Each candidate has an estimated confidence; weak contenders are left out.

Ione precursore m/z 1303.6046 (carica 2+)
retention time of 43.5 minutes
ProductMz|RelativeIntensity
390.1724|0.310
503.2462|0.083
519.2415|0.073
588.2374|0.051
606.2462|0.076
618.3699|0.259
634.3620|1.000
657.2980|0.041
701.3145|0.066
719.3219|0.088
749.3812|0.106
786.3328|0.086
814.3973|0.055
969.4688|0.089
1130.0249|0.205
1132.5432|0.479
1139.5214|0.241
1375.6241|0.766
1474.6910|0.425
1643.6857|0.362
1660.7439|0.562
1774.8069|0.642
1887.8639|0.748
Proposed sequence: SEIPEYLNGEVAGDYGYDP[Oxidation]FGLGK
Probability correct: 0.35
Lower-ranked matches: something else [0.65]
Precursor neutral mass: 2605.195 Da
Peak labels:
mz,ion
634.3620,y6
701.3145,b6-H2O
719.3219,b6
749.3812,y7
814.3973,b7-H2O
969.4688,y9
1130.0249,y21-H2O^2+
1132.5432,y10
1375.6241,y13
1474.6910,b14
1660.7439,y16
1774.8069,y17
1887.8639,y18

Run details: The analysed material came from Arabidopsis thaliana. Recorded for this sample: strain: Col-0; time: 2.5 weeks growth; medium: soil, 16 hour photoperiod. Protein cleavage by trypsin. Data acquired on Q Exactive.